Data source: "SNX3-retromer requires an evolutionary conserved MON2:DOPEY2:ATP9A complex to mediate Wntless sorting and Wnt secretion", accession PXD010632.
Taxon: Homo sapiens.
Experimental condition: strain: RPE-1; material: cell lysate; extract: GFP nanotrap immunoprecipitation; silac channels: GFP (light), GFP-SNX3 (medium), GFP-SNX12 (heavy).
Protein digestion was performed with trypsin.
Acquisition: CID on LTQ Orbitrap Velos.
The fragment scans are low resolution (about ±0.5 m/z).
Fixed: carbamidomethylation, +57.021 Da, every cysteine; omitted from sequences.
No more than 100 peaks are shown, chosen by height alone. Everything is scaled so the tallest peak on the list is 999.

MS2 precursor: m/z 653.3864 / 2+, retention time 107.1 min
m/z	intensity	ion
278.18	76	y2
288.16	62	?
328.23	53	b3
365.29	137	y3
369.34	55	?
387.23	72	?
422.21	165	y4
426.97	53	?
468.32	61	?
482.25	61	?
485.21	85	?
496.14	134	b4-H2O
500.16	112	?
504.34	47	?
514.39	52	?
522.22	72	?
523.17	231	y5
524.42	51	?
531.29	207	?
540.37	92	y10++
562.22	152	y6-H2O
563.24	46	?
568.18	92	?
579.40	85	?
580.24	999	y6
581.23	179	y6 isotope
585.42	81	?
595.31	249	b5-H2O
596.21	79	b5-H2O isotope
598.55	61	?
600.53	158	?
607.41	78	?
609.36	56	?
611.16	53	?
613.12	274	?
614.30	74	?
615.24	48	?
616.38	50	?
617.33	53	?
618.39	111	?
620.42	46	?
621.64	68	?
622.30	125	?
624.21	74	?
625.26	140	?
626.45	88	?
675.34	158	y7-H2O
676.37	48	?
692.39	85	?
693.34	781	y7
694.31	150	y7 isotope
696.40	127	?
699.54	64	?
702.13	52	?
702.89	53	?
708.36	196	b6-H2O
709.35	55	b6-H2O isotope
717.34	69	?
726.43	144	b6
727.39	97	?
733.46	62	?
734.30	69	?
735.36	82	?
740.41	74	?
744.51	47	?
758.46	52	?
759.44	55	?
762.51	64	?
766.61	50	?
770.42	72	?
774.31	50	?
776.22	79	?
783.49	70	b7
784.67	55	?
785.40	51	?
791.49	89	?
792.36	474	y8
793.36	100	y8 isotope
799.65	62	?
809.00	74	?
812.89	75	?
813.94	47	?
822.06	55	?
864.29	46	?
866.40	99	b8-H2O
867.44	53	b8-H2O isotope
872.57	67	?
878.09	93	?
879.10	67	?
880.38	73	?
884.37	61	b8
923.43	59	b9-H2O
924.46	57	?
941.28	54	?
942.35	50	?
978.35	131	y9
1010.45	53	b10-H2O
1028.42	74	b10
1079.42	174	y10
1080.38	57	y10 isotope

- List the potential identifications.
  LLTWVIGTGSPR(+6.02)
Confidence in the match: near certain

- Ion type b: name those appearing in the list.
  b3, b6, b7, b8 and b10.

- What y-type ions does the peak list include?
  y2, y3, y4, y5, y6, y7, y8, y9 and y10.

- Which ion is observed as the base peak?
  m/z 580.24 represents y6, namely the last 6 residues (GTGSPR), charge 1+.

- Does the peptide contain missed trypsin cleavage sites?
  No site was missed.